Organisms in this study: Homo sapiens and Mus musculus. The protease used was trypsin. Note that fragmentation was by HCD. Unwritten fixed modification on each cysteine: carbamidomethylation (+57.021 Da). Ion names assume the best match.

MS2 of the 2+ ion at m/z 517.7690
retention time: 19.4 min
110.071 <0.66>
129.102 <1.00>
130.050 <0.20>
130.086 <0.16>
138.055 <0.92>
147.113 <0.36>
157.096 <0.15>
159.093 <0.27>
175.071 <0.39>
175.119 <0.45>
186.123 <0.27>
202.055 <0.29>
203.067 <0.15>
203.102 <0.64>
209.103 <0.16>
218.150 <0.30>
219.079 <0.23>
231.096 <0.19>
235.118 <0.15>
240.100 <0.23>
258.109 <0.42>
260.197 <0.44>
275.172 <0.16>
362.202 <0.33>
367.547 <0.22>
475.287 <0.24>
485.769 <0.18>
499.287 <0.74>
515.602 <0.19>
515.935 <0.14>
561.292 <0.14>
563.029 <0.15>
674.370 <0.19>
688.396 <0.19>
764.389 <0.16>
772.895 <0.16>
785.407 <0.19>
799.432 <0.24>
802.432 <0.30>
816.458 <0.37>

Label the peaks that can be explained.
218.150 -> y2, 275.172 -> y3, 362.202 -> y4, 475.287 -> y5, 688.396 -> y7, 816.458 -> y8, 219.079 -> b2, 799.432 -> y8-NH3, 485.769 -> prec-CH4SO 2+

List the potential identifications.
AM[+15.9949]QNVLSGKA 99%

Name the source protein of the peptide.
NADH dehydrogenase [ubiquinone] 1 alpha subcomplex subunit 2 (Ndufa2, Q9CQ75, Mus musculus), residues 90 to 99.

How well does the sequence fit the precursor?
Compared with the calculated m/z (517.7686), the error amounts to +0.8 ppm.

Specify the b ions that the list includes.
b2.

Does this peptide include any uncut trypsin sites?
1 skipped, after K9.